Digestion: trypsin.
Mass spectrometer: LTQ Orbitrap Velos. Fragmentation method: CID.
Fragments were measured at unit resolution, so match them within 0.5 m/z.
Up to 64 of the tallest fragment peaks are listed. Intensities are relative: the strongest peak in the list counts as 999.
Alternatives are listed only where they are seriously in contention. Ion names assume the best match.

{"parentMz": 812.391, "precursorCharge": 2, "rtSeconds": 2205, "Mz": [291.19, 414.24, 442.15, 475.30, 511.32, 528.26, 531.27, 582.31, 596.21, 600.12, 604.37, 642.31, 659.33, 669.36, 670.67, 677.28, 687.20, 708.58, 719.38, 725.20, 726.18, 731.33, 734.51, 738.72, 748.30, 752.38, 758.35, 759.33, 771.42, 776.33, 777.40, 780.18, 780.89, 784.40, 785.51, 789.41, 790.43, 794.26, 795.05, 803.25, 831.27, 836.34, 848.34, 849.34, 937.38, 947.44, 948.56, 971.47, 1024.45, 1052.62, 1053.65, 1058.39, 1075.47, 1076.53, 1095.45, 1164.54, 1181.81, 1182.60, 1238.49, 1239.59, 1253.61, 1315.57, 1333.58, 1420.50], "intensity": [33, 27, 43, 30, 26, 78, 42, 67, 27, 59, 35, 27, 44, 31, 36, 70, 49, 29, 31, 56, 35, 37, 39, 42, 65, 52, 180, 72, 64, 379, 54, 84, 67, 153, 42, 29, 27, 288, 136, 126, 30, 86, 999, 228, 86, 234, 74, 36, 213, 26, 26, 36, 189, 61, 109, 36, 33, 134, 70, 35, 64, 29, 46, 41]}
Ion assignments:
mz,ion
291.19,y3 +SGK
836.34,y8
937.38,y9 +T
1024.45,y10 +S
1095.45,y11 +A
1182.60,y12 +S
1253.61,y13 +A
734.51,y15²⁺ +TL
442.15,b5
687.20,b8 +SAS
1333.58,b14
1420.50,b15 +S
1164.54,y12-H2O
511.32,b6-H2O
582.31,b7-H2O
669.36,b8-H2O
1315.57,b14-H2O
414.24,a5
659.33,a8
803.25,precursor-H2O²⁺
Potential peptides:
1. GVTLASASTN(deam)DSEVSGK | 85%
Modified residues: deamidation on N10; Monoisotopic mass: 1622.7635 Da; Share of listed intensity explained: 23%; Bond coverage: 9 of 16; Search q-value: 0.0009; Measured neutral mass: 1622.767 Da